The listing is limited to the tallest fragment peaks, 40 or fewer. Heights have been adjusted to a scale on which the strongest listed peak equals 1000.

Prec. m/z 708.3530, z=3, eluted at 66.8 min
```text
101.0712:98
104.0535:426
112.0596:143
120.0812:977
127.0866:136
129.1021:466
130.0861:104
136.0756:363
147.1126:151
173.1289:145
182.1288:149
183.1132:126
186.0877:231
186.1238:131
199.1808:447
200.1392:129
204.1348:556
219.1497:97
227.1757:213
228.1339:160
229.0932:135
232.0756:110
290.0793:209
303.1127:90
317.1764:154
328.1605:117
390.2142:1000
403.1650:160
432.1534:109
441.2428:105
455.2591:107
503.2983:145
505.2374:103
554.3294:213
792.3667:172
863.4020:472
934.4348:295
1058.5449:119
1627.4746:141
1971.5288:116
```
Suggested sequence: ILNNVFTANAMAAC[Carbamidomethyl]EIWGK [99%]
Modifications: carbamidomethylation on C14
Molecular formula: C94H147N25O27S2
Theoretical neutral mass: 2122.0340 Da
Mass error: +1.5 ppm
From protein: DUF1565 domain-containing protein (TPE_2561, S6A218)
Protein positions: 226-244
Precursor neutral mass: 2122.037 Da
What each peak is: 104.0535: immonium M, 120.0812: immonium F, 129.1021: y1-H2O, 130.0861: y1-NH3, 147.1126: y1, 186.0877: internal AN, 186.1238: y2-H2O, 199.1808: a2, 200.1392: internal LN-CO, 204.1348: y2, 227.1757: b2, 228.1339: internal LN, 229.0932: internal NN, 232.0756: internal AC[Carbamidomethyl], 290.0793: internal C[Carbamidomethyl]E, 303.1127: internal AAC[Carbamidomethyl], 328.1605: internal NNV, 390.2142: y3, 403.1650: internal C[Carbamidomethyl]EI, 432.1534: internal AAC[Carbamidomethyl]E, 441.2428: internal LNNV, 455.2591: b4, 503.2983: y4, 554.3294: b5, 792.3667: y6, 863.4020: y7, 934.4348: y8, 1058.5449: b10

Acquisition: Recorded for this sample: organism: Treponema pedis; material: cell pellet. The protease here was trypsin. Mass spectrometer used: Q Exactive.